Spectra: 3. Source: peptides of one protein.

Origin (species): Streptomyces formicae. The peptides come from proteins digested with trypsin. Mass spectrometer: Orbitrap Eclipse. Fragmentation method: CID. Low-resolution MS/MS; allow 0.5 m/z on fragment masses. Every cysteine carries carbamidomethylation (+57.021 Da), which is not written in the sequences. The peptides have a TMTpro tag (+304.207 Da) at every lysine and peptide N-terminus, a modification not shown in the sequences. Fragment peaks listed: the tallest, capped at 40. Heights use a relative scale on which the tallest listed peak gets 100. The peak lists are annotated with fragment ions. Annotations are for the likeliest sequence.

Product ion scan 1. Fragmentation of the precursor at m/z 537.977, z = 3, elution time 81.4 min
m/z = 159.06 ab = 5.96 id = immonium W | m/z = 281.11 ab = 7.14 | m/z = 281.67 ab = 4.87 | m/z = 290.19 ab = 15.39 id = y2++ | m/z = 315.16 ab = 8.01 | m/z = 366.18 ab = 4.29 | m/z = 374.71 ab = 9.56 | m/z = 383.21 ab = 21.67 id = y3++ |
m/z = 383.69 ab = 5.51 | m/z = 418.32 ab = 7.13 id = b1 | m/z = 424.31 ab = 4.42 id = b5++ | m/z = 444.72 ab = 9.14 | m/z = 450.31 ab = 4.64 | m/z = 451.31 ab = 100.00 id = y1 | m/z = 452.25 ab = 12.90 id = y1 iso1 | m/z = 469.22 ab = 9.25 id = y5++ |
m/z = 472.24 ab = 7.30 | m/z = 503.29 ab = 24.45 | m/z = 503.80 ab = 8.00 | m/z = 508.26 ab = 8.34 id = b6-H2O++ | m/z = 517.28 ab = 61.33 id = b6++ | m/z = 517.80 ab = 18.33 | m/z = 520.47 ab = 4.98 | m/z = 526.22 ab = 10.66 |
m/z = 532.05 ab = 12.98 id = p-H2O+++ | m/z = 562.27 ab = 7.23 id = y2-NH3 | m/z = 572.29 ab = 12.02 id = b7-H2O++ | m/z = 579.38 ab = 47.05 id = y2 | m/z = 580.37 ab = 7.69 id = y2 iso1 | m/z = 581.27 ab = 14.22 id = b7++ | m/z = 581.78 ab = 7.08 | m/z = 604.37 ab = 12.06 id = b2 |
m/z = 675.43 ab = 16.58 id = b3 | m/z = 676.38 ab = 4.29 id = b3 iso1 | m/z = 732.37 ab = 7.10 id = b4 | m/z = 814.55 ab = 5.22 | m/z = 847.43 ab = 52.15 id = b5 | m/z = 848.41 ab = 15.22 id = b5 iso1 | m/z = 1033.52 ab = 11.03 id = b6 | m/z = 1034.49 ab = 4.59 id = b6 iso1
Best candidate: LWAGDWQK - 0.99

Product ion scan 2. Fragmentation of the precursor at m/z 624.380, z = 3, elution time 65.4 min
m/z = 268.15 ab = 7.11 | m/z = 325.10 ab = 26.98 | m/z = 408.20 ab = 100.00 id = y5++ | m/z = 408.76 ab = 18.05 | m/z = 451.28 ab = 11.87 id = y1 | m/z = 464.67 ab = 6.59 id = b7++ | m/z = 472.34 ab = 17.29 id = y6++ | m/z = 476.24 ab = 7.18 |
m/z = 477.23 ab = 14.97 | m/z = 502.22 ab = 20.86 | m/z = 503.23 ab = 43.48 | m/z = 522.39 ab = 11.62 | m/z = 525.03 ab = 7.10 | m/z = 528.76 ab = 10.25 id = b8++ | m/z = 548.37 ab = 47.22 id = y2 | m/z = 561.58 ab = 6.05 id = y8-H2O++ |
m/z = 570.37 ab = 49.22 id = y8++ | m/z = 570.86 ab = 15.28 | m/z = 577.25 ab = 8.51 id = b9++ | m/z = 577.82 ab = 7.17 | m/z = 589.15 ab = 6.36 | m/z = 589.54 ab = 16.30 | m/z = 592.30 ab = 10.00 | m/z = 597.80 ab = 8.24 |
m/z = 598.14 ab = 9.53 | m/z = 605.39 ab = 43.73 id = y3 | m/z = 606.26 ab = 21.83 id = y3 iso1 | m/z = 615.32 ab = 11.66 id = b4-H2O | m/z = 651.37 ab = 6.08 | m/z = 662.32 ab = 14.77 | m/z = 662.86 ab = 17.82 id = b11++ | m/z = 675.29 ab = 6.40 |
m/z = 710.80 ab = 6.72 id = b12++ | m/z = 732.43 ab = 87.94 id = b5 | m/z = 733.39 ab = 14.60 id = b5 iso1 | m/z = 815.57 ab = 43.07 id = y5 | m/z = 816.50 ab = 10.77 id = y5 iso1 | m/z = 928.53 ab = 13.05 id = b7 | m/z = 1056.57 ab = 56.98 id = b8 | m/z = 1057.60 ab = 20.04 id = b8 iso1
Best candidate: AAEGVPVQPIGPK - 0.99

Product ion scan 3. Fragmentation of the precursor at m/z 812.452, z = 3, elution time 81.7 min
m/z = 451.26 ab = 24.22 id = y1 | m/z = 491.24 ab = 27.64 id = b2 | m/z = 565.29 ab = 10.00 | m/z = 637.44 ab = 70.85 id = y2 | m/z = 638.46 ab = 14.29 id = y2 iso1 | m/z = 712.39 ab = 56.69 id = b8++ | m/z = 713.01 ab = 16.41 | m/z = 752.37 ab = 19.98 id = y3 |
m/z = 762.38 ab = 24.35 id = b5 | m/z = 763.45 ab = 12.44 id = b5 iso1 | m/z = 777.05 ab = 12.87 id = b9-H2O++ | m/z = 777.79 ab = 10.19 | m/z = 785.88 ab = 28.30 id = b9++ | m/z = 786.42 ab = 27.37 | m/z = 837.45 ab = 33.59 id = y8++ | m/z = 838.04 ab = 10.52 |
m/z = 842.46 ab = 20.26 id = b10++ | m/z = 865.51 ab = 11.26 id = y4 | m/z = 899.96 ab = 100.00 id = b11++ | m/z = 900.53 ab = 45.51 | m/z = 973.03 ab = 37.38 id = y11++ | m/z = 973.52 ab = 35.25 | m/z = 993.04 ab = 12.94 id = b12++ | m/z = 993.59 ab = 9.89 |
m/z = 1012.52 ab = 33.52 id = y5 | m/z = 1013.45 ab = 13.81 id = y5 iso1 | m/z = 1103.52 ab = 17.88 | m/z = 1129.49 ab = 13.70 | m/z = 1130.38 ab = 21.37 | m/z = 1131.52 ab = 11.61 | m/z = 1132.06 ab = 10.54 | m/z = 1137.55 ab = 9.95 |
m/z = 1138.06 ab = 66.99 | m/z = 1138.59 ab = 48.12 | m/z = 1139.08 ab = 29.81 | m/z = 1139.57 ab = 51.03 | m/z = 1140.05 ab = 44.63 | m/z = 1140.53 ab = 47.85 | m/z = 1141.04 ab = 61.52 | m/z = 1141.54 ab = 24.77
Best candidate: ADGVDKNDFLDWK - 0.99

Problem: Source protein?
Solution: Putative sugar binding secreted protein (KY5_2940, A0A291Q8S2).

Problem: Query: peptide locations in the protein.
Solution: ADGVDKNDFLDWK (133-145), LWAGDWQK (190-197), AAEGVPVQPIGPK (392-404).

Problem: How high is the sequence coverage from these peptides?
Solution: They cover 8% of the protein, 34 of its 444 residues.